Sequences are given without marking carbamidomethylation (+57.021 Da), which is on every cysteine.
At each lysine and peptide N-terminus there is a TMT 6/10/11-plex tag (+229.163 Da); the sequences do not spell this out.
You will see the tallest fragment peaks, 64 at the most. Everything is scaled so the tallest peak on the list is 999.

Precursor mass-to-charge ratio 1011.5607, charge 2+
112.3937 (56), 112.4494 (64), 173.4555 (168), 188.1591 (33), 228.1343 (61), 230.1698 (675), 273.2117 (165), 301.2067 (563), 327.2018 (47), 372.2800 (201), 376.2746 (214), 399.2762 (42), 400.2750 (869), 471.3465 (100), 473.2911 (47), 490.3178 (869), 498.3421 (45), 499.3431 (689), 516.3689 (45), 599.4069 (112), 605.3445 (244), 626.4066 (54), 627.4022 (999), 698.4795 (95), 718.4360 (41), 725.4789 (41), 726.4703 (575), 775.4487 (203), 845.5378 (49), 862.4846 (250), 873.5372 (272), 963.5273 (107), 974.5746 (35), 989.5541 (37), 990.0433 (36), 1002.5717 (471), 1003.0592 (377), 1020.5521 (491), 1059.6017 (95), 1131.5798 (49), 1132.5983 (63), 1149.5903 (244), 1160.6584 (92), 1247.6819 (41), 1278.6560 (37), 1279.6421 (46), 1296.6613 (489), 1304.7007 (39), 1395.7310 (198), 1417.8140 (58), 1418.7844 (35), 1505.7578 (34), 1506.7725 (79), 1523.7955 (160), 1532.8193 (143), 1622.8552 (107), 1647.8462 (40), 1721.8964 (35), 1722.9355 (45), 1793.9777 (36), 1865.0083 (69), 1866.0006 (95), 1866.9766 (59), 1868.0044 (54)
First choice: AVVQVFEGTSGIDNK, 90%
Elemental formula: C84[13C]8H150N20[15N]2O28 | Mass error: -6.5 ppm | Share of listed intensity explained: 89% | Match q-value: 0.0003
Peak annotations: 627.4022 -> b_4, 400.2750 -> b_2, 490.3178 -> y_2, 499.3431 -> b_3, 230.1698 -> intact tag, 726.4703 -> b_5, 301.2067 -> b_1, 1020.5521 -> y_8, 1296.6613 -> y_10, 1002.5717 -> b_7, 1003.0592 -> precursor-NH3++, 873.5372 -> b_6, 862.4846 -> y_6, 605.3445 -> y_3, 1149.5903 -> y_9, 376.2746 -> y_1, 775.4487 -> y_5, 372.2800 -> a_2, 1395.7310 -> y_11, 273.2117 -> a_1, 1523.7955 -> y_12, 1532.8193 -> b_13, 599.4069 -> a_4, 1622.8552 -> y_13, 963.5273 -> y_7, 471.3465 -> a_3, 698.4795 -> a_5, 1059.6017 -> b_8, 1160.6584 -> b_9, 1506.7725 -> y_12-NH3, 228.1343 -> int. VQ, 1131.5798 -> y_9-H2O, 845.5378 -> a_6, 327.2018 -> int. VVQ, 473.2911 -> y_2-NH3, 1279.6421 -> y_10-NH3, 1247.6819 -> b_10, 1304.7007 -> b_11, 1278.6560 -> y_10-H2O

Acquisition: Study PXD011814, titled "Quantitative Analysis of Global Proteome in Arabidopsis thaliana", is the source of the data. Sample: Arabidopsis thaliana. Quantitative proteomics of Arabidopsis thaliana seedlings comparing the gr1 mutant with wild type. Samples were TMT 6-plex labelled, pooled and fractionated by high pH reverse-phase HPLC, so each run is one fraction of the mixed sample. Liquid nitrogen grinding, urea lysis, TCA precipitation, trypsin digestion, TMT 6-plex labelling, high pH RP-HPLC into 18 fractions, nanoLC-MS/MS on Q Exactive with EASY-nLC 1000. Conditions of this sample: material: seedling. Enzymatic digestion was performed using trypsin. The spectra come from Q Exactive, and fragmentation was by HCD.